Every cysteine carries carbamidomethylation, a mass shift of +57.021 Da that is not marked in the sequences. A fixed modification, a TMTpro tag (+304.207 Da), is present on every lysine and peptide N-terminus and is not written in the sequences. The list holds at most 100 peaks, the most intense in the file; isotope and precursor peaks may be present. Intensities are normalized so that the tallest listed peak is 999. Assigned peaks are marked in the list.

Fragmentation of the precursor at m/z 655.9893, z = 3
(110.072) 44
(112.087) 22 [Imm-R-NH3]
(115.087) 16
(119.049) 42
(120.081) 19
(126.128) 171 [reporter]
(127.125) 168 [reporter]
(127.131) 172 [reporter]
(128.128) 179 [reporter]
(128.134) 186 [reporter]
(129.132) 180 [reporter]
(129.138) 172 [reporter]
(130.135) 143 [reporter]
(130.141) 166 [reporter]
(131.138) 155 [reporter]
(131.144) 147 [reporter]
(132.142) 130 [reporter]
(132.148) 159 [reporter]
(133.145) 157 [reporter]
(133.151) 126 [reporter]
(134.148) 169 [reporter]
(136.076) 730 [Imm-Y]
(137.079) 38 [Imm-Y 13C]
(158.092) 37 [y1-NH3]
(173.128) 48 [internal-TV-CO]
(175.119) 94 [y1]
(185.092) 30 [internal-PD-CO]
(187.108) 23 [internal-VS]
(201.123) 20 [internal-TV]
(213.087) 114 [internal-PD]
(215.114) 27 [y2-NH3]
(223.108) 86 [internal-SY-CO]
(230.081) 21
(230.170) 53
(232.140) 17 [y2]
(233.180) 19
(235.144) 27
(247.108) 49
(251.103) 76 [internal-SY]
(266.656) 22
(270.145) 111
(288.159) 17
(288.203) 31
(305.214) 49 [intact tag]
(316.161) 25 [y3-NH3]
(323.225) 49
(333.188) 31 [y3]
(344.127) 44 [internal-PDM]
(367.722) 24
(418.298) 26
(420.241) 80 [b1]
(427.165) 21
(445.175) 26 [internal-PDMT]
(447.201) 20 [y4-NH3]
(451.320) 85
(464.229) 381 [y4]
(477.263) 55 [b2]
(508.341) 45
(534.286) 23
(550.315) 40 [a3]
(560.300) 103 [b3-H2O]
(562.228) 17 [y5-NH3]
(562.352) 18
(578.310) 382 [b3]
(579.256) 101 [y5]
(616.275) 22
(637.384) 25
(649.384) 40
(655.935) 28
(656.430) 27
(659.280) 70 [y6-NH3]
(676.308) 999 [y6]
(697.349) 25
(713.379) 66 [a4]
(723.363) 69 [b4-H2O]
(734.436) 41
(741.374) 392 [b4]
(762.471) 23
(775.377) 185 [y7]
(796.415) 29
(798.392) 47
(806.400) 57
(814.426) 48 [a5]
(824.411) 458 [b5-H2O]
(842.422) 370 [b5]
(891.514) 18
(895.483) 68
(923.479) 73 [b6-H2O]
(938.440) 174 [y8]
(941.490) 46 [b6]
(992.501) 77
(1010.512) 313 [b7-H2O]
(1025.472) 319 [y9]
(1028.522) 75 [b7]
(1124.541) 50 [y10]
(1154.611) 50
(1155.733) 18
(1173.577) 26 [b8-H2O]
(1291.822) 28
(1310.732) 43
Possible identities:
1) DGTYTVSYVPDMTGR (0.99)
Modified residues: only the fixed ones; Chemical formula: C79[13C]7H133N19[15N]2O29S; Precursor mass error: -0.7 ppm; Intensity explained: 86%; Bonds covered: 14 of 14; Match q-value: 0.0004; Neutral mass: 1964.946 Da; Residues the ladder does not order: none

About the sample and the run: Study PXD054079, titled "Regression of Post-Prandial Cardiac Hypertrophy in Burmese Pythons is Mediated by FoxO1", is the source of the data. Sample from Python bivittatus. Sample details: material: heart ventricle tissue; mixed: pooled feeding timepoints (TMT multiplex). Enzymatic digestion was performed using trypsin. Which instrument? Q Exactive HF-X. Multiply charged fragments may be listed at their singly charged m/z, since the data were charge-deconvoluted.